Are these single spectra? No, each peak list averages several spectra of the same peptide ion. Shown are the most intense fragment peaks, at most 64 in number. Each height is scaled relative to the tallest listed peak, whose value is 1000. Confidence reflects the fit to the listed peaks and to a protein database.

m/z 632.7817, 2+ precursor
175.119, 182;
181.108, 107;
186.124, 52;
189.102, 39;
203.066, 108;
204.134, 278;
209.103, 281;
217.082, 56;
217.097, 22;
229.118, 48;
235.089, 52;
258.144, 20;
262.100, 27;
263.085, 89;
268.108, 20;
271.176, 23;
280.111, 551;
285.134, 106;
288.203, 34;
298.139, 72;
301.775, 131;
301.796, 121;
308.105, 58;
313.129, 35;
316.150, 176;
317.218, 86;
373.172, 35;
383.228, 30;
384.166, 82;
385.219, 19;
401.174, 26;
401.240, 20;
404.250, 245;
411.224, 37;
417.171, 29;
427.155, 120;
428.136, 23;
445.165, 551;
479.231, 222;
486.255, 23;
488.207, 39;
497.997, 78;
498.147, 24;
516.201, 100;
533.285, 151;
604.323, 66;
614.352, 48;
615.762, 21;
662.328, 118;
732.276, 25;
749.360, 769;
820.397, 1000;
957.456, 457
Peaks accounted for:
- 175.119: y1
- 181.108: HA-CO internal
- 209.103: HA internal
- 217.082: SE internal
- 271.176: y2-NH3
- 280.111: a2
- 285.134: FH internal
- 288.203: y2
- 308.105: b2
- 385.219: y3-NH3
- 417.171: a3
- 427.155: b3-H2O
- 445.165: b3
- 479.231: y8++
- 488.207: a4
- 516.201: b4
- 533.285: y4
- 662.328: y5
- 732.276: b6
- 749.360: y6
- 820.397: y7
- 957.456: y8
Possible identities:
* C(cam)FHASEMNLR | firm, 99%
Modifications: carbamidomethylation on C1 | Share of listed intensity explained: 70% | Order not shown by the fragments: C1-F2, M7-N8

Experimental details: The origin of the sample is Escherichia coli. Frag. method: HCD.